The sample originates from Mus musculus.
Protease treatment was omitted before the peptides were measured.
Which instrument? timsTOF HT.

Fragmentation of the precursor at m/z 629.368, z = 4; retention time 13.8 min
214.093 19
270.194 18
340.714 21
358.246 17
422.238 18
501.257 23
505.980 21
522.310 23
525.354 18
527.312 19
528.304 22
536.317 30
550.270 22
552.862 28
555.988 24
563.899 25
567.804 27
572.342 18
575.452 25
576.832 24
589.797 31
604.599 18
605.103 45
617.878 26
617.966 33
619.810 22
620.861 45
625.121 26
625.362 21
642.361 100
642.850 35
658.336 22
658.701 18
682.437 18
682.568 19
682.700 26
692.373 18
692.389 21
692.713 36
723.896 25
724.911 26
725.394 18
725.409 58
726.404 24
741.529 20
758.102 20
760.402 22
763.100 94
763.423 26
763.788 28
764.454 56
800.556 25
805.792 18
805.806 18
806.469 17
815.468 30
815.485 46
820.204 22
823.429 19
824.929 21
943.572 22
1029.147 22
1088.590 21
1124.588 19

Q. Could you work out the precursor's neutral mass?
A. It comes to 2513.443 Da, via (m/z − 1.00728) × 4.

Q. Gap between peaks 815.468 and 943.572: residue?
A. The gap is 128.104, which matches lysine (K), residue mass 128.095.

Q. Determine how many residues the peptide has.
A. Residues: 23.

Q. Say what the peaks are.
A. y8 at 815.468 | y9 at 943.572 | y10++ at 536.317 | y12++ at 642.361 | y13++ at 723.896 | y15++ at 823.429 | y18+++ at 658.701 | y19+++ at 692.373 | y20+++ at 725.409 | y21+++ at 763.100 | y22+++ at 805.792 | y22++++ at 604.599 | y10-H2O++ at 527.312 | p-NH3++++ at 625.121 | y19+++ 13C at 692.713

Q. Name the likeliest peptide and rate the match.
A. VKIVTVKTQAYPDQKPGTSGLRK - 0.99